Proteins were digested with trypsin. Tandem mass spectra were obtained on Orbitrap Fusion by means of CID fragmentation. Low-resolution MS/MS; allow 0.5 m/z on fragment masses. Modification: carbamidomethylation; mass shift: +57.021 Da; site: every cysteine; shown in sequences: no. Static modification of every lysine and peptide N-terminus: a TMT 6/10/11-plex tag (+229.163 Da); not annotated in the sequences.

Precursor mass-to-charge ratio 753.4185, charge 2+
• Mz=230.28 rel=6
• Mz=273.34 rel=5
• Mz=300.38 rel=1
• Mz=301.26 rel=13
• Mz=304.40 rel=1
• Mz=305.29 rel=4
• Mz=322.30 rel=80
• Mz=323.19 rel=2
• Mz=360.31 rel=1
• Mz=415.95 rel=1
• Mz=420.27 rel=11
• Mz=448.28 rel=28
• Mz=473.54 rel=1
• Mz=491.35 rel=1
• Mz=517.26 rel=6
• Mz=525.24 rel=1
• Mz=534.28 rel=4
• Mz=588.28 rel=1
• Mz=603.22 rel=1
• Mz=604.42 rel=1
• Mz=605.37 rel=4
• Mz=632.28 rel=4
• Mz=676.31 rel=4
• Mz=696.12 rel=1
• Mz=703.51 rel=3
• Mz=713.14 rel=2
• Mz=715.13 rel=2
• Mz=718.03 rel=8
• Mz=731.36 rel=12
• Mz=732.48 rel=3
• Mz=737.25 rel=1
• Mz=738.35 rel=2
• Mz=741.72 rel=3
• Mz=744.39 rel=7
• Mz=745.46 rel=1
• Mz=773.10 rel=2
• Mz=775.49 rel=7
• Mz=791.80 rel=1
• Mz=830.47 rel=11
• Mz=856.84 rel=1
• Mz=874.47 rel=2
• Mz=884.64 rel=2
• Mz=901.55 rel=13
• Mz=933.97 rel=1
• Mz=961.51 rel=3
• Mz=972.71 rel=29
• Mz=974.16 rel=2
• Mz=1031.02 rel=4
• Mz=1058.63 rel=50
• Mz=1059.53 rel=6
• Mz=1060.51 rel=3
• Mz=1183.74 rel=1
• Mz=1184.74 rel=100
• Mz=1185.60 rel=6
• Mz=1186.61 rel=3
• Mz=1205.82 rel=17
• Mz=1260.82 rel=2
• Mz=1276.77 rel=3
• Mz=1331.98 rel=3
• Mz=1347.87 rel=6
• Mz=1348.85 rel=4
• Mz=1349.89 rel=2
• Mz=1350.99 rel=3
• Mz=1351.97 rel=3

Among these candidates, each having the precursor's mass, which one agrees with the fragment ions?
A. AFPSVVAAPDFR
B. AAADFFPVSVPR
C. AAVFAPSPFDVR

Answer A: AFPSVVAAPDFR. For the b and y ions, the match counts are 19 for A, 4 for B and 5 for C.

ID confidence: secure
What each peak is:
- 1184.74: b10
- 322.30: y2
- 1058.63: y10
- 972.71: b8
- 448.28: b2
- 1205.82: y11
- 301.26: b1
- 901.55: b7
- 731.36: b5
- 830.47: b6
- 420.27: y3-NH3 or a2
- 744.39: parent-H2O^2
- 775.49: y7
- 1185.60: b10 isotope
- 1059.53: y10 isotope
- 273.34: a1
- 676.31: y6
- 305.29: y2-NH3
- 632.28: b4
- 605.37: y5
- 534.28: y4
- 732.48: b5 isotope
- 961.51: y9
- 703.51: a5